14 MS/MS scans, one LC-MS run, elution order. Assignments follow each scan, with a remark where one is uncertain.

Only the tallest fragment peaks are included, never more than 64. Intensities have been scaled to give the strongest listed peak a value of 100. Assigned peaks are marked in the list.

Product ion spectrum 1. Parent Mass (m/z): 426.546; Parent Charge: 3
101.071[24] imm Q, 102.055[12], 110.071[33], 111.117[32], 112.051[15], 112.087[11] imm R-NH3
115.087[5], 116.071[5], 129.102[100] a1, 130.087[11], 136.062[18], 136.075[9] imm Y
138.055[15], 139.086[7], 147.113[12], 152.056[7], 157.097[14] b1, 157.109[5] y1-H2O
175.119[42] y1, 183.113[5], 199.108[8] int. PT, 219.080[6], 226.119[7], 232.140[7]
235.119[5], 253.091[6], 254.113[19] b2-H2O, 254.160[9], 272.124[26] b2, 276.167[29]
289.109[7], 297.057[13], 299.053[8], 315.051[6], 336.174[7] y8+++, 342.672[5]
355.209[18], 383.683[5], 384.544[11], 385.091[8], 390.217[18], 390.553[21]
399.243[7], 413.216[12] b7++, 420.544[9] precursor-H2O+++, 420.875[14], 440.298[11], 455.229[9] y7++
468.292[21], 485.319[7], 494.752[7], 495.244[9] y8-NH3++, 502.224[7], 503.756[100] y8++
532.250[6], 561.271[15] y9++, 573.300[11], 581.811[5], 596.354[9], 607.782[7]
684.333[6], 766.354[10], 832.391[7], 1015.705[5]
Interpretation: (fo)-KDPTAQRYDR
Conf.: 90%

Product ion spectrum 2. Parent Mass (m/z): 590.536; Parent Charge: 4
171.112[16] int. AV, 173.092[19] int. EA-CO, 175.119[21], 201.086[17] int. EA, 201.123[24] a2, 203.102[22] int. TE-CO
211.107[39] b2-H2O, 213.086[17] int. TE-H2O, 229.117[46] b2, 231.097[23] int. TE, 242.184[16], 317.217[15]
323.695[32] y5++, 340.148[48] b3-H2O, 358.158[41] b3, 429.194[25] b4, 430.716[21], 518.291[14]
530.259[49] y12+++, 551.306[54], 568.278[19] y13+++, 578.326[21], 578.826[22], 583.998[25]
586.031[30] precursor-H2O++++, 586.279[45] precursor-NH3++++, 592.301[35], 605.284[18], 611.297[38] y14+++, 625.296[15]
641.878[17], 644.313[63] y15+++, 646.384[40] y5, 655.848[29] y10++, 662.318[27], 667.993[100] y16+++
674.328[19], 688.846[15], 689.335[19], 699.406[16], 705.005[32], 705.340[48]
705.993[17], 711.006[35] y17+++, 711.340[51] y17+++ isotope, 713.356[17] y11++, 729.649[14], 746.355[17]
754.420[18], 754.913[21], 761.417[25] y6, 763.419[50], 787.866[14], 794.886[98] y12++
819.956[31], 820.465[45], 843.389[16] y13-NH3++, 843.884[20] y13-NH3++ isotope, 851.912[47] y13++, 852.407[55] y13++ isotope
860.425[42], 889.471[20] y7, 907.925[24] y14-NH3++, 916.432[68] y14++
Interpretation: (fo)-VTEAVENYDRQHQDLRTEK
Conf.: 80%

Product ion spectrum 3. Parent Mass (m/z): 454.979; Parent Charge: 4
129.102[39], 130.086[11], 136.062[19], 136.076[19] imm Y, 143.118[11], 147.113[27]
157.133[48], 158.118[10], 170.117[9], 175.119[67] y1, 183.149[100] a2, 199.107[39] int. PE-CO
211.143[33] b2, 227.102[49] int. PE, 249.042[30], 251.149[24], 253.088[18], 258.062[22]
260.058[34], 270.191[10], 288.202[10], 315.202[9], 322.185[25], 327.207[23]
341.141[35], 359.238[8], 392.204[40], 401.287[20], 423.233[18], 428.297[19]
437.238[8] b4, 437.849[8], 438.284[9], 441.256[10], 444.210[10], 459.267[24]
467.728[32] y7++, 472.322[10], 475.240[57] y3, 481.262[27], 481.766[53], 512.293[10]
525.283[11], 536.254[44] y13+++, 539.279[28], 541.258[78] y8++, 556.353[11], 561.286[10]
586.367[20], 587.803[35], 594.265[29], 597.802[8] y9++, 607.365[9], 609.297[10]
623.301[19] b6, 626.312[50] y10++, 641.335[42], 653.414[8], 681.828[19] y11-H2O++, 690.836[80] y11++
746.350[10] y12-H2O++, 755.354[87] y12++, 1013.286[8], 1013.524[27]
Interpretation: PLPEEGLFTRSDHYR
Conf.: 99%

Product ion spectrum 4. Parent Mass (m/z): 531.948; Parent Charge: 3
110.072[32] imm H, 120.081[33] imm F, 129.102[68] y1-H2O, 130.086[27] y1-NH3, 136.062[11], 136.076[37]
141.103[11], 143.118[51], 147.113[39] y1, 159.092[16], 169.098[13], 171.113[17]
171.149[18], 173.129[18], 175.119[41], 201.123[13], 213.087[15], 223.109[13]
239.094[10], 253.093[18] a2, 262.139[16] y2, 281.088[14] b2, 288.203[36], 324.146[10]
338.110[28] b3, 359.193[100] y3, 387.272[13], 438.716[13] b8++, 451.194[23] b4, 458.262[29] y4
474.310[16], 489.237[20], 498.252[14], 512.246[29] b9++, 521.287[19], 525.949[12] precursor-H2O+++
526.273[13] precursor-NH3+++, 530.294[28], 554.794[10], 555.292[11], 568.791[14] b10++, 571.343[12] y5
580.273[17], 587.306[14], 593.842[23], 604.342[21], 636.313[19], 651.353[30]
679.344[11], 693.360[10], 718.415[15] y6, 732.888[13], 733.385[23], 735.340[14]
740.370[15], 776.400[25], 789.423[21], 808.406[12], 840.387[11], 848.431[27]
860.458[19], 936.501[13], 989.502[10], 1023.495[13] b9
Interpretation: (fo)-DHGLKPAEFIVPDK
Conf.: 85%

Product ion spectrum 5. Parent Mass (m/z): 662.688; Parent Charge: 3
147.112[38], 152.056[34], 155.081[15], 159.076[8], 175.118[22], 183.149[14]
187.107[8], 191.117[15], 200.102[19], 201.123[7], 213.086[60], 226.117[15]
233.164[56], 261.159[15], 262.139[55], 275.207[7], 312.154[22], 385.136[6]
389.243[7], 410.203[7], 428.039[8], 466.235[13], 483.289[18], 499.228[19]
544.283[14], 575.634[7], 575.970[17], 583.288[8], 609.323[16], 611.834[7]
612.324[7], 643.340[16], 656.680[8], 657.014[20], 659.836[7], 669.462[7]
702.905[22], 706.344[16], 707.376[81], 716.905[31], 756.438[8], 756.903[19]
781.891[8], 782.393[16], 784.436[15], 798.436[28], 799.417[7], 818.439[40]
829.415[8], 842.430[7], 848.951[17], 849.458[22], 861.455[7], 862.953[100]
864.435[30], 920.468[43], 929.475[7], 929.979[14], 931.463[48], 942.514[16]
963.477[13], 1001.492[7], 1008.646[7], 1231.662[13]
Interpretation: unknown

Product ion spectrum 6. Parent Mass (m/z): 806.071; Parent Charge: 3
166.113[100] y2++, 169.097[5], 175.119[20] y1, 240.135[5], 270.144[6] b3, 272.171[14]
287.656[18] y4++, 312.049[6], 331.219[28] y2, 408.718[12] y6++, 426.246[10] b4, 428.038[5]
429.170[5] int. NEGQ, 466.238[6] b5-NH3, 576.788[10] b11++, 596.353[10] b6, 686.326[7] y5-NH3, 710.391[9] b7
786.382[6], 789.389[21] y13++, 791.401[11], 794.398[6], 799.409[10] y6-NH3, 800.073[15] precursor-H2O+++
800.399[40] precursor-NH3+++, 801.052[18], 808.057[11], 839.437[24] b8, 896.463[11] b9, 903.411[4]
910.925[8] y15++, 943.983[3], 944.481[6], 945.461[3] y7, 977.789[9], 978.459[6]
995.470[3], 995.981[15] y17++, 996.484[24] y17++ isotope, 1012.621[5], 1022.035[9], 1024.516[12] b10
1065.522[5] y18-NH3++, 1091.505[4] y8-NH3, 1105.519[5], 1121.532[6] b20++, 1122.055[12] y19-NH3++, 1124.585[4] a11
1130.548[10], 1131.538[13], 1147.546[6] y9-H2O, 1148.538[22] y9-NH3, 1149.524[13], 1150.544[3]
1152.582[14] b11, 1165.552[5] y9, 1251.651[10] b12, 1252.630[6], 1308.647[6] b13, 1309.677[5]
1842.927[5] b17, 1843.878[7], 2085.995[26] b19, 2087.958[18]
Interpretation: (fo)-AGLRGLNEGQQVGYELEQDRR
Conf.: 80%

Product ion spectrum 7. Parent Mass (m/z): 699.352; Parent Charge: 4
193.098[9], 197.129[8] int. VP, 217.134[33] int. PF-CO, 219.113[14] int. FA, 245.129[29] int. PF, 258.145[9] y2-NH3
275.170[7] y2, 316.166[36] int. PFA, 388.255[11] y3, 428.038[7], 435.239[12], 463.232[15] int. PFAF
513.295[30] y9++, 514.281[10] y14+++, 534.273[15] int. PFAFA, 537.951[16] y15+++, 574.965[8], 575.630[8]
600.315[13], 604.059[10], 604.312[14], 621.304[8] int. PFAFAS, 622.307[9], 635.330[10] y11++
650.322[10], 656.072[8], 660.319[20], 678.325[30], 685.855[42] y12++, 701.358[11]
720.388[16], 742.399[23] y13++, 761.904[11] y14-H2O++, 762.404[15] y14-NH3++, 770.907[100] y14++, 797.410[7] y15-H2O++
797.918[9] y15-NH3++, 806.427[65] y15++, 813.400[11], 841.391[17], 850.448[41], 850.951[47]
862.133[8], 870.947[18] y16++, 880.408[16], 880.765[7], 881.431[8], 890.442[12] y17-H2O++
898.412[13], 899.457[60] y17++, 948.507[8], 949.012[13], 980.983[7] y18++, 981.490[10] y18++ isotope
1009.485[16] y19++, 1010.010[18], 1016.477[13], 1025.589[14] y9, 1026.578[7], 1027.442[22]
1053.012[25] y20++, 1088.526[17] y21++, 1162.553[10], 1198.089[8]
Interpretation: GVPFAFASGYGEAGLTEDHRGSTVLQK
Conf.: 99%

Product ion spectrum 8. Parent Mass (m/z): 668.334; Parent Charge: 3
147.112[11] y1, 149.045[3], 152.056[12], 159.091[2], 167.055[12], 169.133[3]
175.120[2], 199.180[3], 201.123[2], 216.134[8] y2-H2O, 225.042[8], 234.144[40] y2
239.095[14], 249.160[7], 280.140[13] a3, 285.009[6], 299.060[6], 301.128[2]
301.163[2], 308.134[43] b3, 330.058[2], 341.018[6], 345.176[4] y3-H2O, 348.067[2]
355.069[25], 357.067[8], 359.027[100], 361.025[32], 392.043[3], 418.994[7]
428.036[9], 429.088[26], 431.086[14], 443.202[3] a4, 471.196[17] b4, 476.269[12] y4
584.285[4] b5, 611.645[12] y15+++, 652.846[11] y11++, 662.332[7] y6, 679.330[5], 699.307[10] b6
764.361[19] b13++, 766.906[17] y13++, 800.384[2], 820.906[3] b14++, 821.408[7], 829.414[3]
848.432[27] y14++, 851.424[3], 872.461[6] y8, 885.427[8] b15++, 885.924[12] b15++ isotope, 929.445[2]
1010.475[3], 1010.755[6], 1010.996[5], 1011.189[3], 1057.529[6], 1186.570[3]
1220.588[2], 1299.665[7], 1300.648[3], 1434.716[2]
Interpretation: (fo)-AAHYLDFERPIADLESK
Conf.: 85%

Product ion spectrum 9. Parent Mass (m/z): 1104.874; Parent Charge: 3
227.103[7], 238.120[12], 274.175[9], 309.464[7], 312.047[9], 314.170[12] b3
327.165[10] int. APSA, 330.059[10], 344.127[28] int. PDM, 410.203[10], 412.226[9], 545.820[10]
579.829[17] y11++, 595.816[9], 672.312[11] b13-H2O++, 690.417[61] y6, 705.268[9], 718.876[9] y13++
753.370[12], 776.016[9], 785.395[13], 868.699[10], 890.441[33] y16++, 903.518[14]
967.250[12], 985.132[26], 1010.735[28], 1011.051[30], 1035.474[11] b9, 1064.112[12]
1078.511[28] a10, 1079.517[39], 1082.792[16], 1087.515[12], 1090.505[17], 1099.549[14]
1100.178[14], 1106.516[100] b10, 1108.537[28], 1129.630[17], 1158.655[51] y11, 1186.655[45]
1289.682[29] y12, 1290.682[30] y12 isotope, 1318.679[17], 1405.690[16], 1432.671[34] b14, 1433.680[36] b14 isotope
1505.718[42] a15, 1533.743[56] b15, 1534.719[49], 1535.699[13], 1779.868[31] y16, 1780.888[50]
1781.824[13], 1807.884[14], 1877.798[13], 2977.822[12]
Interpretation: (fo)-ITAYDGRETAPSAATPDMFMGPEGKPLSFVK
Conf.: 30%
Runners-up: IT(fo)AYDGRETAPSAATPDMFMGPEGKPLSFVK (10%)
The peaks do not settle the modification site.

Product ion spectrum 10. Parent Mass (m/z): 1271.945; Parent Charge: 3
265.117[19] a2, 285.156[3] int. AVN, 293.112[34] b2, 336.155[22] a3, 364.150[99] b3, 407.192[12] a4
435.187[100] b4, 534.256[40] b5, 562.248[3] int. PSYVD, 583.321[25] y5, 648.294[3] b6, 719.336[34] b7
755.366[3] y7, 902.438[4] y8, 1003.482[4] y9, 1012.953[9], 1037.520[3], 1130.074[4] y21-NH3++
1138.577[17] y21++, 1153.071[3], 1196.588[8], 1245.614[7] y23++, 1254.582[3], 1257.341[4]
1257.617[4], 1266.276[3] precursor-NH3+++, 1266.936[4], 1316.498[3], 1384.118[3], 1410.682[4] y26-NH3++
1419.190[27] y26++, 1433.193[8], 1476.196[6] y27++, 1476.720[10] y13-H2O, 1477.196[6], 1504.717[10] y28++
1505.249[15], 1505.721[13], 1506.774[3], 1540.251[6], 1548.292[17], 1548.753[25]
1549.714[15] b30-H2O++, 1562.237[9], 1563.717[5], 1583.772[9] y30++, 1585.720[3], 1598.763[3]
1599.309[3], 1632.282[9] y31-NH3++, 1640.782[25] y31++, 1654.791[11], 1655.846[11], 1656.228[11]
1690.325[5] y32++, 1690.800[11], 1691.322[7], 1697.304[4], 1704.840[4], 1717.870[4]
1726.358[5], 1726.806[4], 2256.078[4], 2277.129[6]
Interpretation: (fo)-TYAAVNASGNPSYVDGFGPRLPGYSQLTFGDHDAIK
Conf.: 40%

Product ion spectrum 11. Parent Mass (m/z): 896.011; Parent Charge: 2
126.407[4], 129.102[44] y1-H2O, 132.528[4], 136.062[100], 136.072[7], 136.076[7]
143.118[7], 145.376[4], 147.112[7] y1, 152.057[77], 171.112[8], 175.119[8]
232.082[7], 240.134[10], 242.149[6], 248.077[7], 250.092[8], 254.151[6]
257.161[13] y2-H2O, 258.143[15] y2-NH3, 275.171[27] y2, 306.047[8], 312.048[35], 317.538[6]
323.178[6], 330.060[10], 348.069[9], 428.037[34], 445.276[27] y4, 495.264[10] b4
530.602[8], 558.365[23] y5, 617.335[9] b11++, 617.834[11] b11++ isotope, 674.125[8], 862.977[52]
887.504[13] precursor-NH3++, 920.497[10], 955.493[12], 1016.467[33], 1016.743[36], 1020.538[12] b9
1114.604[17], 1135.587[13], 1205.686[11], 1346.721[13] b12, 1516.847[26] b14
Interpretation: (fo)-RVPNPTEVVNVLGIQK
Conf.: 30%

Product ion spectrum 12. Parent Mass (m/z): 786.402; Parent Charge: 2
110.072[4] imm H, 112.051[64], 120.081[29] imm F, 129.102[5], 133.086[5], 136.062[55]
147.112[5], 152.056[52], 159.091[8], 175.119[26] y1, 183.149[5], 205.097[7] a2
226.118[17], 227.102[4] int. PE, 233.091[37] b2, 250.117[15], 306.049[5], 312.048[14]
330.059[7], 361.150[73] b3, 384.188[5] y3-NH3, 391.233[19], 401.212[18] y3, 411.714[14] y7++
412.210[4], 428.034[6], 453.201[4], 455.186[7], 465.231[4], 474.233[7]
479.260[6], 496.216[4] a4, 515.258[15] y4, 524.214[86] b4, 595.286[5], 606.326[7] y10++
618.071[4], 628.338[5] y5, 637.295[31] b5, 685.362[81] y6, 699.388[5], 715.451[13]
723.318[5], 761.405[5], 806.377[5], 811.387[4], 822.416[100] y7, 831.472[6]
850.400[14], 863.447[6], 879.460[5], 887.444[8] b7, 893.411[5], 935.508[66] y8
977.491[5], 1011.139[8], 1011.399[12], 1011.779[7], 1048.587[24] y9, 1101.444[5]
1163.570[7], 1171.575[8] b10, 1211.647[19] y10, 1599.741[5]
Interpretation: (fo)-GFQYLLHGLNPER
Conf.: 85%

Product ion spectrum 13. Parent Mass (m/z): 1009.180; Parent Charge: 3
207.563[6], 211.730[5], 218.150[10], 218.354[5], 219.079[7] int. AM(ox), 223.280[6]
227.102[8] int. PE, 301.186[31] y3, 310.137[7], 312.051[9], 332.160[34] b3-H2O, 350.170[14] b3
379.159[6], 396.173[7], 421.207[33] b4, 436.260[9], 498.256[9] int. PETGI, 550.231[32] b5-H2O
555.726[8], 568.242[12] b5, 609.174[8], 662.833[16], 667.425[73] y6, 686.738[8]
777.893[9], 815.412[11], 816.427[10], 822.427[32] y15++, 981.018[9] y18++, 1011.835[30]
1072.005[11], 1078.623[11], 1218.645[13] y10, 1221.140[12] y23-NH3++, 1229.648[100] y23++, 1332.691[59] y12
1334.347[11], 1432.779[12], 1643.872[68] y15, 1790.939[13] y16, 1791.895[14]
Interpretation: TTFAM(ox)PETGIGLFPDVGGGW(diox)YLPRLPGK
Conf.: 35%

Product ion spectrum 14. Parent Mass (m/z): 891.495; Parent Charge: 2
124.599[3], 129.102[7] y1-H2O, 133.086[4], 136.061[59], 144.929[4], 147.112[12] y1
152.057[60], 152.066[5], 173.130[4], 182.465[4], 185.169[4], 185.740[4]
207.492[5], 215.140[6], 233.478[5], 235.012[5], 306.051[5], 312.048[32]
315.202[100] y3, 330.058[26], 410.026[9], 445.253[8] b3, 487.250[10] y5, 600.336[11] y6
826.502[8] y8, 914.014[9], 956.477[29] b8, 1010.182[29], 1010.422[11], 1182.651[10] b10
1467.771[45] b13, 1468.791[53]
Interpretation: (fo)-FLRPAEVDLLLGDPAK
Conf.: 35%

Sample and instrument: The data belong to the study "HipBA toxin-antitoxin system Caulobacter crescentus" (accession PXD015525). Organism(s): Caulobacter vibrioides NA1000. Experimental condition: strain: NA1000; material: cells; genotype: wild type; time: exponential phase; medium: PYE; extract: SCX fraction, IMAC phosphopeptide enrichment. The digesting enzyme was trypsin. These are HCD spectra acquired on Q Exactive.